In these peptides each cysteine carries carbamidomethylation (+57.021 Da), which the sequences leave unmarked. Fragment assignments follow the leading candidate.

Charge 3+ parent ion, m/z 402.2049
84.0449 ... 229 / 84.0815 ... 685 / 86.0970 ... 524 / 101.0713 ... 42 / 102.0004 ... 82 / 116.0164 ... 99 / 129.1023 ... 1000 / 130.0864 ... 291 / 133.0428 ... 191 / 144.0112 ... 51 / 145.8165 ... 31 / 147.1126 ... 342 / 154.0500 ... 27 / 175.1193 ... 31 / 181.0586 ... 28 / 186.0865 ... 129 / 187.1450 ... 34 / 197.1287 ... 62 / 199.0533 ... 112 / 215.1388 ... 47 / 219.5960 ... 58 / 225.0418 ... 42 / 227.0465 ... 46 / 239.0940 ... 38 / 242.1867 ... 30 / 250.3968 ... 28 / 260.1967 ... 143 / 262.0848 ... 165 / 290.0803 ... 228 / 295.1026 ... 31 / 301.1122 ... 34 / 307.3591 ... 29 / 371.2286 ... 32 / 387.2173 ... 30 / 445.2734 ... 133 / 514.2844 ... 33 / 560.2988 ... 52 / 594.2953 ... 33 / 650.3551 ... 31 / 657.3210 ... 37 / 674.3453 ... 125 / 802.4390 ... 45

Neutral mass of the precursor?
Subtract 1.00728 from the m/z and multiply the result by 3: 1203.593 Da.

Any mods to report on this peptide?
No.

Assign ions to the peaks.
- y1+ +K, 147.1126
- y2+ +I, 260.1967
- y4+ +GQ, 445.2734
- y5+ +D, 560.2988
- y6+ +N, 674.3453
- y7+ +K, 802.4390
- b2+ +CE, 290.0803
- y1-H2O+, 129.1023
- y1-NH3+, 130.0864
- y2-H2O+, 242.1867
- y3-NH3+, 371.2286
- y6-NH3+, 657.3210
- a1+, 133.0428
- a2+, 262.0848
- int GQ, 186.0865
- int DGQ, 301.1122
- imm E-H2O, 84.0449
- imm K-NH3, 84.0815
- imm L/I, 86.0970
- imm Q, 101.0713

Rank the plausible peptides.
CEIKNDGQIK (prob. 0.99)

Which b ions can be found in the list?
b2.